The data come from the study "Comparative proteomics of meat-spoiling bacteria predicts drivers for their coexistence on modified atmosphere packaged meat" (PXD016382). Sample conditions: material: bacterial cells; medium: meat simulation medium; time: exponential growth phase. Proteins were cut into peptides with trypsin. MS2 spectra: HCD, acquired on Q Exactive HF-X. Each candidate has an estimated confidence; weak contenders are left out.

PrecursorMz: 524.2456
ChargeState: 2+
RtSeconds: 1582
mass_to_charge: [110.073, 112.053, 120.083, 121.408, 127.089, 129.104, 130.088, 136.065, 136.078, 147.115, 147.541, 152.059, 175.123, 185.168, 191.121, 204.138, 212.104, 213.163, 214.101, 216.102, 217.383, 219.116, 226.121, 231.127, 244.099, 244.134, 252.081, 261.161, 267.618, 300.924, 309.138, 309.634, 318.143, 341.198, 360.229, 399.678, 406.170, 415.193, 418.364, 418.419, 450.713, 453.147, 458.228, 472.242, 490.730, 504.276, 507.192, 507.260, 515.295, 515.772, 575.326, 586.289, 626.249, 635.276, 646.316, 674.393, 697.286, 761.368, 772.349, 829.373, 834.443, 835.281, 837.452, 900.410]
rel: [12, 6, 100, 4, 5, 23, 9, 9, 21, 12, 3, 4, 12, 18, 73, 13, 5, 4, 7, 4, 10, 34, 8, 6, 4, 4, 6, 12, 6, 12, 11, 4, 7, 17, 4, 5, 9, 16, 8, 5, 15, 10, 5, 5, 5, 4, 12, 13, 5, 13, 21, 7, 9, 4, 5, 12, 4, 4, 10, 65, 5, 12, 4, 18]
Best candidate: FAGGENMHGK [99%]
Modified residues: none; Chemical formula: C44H66N14O14S; Explained intensity: 54%; Bond coverage: 8 of 9; Source protein: Peptidase T (pepT, A0A1D2LGF3); Organism: Brochothrix thermosphacta; Cleavage: one end was not made by the enzyme; Residues the ladder does not order: G4-E5
Fragment assignments: 120.08 Imm-F, 191.12 a2, 829.37 y8, 219.12 b2, 129.10 y1-H2O, 900.41 y9, 341.20 y3, 415.19 y8++, 450.71 y9++, 204.14 y2, 110.07 Imm-H, 147.12 y1, 772.35 y7, 130.09 y1-NH3, 586.29 y5, 472.24 y4